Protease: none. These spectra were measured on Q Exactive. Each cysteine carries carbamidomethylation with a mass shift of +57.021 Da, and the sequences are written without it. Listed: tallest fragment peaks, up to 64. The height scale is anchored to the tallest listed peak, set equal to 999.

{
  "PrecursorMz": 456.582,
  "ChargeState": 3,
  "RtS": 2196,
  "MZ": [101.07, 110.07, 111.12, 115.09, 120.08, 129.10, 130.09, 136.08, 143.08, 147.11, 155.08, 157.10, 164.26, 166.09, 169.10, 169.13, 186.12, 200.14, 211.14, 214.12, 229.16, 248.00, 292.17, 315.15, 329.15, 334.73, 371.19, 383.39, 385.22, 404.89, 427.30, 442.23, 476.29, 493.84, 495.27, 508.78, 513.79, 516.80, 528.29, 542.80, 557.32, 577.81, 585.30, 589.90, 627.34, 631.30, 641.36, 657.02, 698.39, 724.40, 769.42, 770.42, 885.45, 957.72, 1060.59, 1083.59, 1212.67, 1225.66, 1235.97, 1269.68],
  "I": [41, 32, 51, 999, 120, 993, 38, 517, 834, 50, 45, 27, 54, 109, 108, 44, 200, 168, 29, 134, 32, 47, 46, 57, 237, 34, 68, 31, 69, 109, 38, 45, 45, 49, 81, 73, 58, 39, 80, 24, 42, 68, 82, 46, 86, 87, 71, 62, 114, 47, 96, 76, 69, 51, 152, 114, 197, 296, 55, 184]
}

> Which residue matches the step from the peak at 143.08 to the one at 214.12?
The two peaks differ by 71.04; this matches alanine (A), residue mass 71.04.

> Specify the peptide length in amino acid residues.
It has 13 residues.

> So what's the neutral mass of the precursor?
By the relation M = (m/z − 1.00728) × 3, M is 1366.724 Da.

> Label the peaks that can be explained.
y1+ 166.09
y2+ 329.15
y4+ 528.29
y5+ 641.36
y6+ 770.42
y8++ 513.79
y9+ 1083.59
y10++ 577.81
y11+ 1225.66
b2+ 143.08
b3+ 214.12
a2+ 115.09
a3+ 186.12
int. AK 200.14
int. KY 292.17
int. QEL 371.19
int. AGKQ 385.22
int. QELA 442.23
int. LAKY 476.29
immonium Q 101.07
immonium F 120.08
immonium Y 136.08

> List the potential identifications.
AAAAGKQELAKYF
Reliability: very high

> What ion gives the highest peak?
m/z 115.09 is a2+: the first 2 residues (AA), charge 1+, minus CO.

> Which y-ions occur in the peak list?
y1, y2, y4, y5, y6, y8, y9, y10 and y11.

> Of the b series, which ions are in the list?
b2 and b3.

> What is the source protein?
Somatostatin (SST, P61278), residues 40 to 52.